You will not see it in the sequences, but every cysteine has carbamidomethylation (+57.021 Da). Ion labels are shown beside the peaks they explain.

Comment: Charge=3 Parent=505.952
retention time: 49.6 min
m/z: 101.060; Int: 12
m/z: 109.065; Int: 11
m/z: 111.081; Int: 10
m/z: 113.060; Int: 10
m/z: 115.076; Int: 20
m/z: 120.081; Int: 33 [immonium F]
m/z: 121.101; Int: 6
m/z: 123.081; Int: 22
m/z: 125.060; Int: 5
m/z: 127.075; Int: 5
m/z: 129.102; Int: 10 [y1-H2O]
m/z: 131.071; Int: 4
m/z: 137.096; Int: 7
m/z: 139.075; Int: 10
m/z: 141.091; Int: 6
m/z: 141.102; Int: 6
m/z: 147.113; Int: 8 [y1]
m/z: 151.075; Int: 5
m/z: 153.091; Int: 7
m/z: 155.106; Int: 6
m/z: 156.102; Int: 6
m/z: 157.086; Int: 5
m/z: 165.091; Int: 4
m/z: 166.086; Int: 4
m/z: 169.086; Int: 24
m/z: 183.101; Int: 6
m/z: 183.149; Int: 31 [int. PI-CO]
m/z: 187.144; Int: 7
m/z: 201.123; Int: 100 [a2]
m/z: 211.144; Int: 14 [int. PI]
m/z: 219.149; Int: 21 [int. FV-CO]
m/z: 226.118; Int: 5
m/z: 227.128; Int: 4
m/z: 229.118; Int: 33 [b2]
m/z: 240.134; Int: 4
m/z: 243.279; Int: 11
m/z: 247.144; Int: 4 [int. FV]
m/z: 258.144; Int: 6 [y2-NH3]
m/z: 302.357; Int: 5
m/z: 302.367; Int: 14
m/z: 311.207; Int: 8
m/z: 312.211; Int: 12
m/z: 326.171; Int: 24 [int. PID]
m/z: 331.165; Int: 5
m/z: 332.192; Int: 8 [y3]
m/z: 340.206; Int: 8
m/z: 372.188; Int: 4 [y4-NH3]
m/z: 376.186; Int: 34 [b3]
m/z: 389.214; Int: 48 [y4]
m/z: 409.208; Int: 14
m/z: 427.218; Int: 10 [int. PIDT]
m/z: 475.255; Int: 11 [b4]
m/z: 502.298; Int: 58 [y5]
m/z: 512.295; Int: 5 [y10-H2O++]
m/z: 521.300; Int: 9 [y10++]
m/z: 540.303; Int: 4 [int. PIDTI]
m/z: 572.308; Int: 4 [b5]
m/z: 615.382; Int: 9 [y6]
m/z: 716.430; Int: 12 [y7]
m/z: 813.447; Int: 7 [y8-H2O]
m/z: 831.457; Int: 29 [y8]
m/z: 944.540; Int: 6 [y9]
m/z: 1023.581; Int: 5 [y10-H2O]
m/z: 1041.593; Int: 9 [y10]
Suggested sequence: DIFVPIDTIIGGQK, 99%
Modifications: none | Chemical formula: C70H114N16O21 | Explained intensity: 65% | Bonds covered: 11 of 13 | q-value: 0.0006 | Precursor neutral mass: 1514.834 Da | Stretches of unproven order: D1-I2, G12-Q13

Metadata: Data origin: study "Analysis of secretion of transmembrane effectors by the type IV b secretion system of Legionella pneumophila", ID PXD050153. Sample origin: Legionella pneumophila. Digestion enzyme: trypsin. These are HCD spectra acquired on Q Exactive.